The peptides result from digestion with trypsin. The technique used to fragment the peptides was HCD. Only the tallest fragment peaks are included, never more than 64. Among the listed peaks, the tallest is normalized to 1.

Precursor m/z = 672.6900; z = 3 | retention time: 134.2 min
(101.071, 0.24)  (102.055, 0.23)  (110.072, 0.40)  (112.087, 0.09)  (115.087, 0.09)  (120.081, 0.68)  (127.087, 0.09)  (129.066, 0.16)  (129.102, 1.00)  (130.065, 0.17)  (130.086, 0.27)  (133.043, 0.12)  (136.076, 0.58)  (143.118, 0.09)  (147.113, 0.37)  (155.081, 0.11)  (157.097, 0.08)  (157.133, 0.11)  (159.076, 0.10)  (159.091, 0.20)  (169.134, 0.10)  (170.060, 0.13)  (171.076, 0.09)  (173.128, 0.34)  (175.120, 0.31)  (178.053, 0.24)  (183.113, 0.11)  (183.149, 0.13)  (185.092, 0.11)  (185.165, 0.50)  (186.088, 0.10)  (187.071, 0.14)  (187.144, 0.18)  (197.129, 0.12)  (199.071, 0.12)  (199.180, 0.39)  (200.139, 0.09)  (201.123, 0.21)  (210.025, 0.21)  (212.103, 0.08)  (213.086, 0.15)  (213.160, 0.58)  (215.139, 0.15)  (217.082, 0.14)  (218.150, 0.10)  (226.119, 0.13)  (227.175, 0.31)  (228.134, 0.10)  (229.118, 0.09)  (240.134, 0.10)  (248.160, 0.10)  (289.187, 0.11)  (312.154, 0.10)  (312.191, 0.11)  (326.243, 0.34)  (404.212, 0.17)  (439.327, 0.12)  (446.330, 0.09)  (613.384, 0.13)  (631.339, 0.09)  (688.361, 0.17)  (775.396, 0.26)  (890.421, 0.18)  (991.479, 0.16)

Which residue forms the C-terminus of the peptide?
K (lysine).

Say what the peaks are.
imm. E (102.055), y1-18 (129.102), y1-17 (130.086), y1 (147.113), a2 (185.165), y2-18 (200.139), y2-17 (201.123), b2 (213.160), y2 (218.150), y3 (289.187), b3 (326.243), y4 (404.212), b4 (439.327), y6 (631.339), y7 (688.361), y8 (775.396), y9 (890.421)

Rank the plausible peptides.
- VLIIITDGEATDSGNIDAAK (confident, 99%)

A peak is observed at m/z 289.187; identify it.
For m/z 289.187, the assignment is y3: the last 3 residues (AAK), charge 1+.

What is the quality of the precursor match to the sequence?
The expected m/z is 672.6880, making the error +2.9 ppm.